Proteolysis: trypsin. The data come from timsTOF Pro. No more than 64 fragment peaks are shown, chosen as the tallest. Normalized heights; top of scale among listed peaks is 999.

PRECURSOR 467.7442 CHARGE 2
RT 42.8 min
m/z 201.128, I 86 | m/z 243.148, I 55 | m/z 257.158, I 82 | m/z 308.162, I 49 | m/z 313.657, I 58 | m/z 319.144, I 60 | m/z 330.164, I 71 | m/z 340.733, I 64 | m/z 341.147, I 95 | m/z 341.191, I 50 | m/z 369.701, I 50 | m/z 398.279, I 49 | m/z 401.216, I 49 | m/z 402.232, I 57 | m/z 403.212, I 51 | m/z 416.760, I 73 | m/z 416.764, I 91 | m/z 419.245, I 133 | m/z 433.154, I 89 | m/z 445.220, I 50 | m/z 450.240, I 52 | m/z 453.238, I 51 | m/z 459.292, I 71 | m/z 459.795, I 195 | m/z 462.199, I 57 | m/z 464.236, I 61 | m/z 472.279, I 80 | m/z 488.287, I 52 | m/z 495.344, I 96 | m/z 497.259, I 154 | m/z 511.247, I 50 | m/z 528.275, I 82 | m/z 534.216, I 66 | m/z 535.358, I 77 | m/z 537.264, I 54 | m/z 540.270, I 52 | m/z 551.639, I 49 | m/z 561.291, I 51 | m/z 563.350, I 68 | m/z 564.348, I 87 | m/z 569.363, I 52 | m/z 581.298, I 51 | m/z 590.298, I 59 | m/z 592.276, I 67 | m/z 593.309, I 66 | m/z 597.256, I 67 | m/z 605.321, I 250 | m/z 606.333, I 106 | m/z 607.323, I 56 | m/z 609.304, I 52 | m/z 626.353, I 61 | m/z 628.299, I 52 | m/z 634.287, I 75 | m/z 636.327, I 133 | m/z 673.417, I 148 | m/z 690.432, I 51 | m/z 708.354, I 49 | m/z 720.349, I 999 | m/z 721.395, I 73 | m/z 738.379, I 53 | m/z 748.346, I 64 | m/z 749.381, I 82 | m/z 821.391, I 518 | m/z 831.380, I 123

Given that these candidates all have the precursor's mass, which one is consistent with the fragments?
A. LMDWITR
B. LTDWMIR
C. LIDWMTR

Answer: B

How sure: 95%
Identified fragments:
b3 330.164
y3 419.245
internal DWM 433.154
y4 605.321
y5 720.349
y6 821.391